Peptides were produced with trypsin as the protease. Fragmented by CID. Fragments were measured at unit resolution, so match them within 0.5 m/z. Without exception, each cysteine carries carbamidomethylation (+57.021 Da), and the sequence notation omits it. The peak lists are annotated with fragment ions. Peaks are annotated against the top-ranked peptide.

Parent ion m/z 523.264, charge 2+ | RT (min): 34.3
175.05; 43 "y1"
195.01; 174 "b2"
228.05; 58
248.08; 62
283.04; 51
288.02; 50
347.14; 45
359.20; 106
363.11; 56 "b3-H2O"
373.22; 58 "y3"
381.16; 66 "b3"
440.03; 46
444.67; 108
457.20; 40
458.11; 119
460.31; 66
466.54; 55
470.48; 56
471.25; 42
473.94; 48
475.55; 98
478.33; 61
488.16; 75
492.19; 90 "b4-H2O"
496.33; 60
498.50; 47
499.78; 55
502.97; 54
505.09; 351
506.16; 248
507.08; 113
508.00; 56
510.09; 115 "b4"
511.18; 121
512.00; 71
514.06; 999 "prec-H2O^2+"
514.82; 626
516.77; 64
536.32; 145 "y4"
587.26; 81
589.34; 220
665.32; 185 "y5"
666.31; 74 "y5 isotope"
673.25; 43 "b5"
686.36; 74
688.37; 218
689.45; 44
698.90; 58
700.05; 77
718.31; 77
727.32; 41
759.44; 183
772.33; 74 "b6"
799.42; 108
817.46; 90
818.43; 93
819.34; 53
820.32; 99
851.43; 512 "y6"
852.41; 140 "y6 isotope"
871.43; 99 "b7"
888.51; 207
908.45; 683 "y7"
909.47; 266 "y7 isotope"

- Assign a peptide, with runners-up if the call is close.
  HGWEYVVR, probability 99%

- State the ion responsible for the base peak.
  m/z 514.06 is labelled prec-H2O^2+, which refers to the whole peptide after loss of water.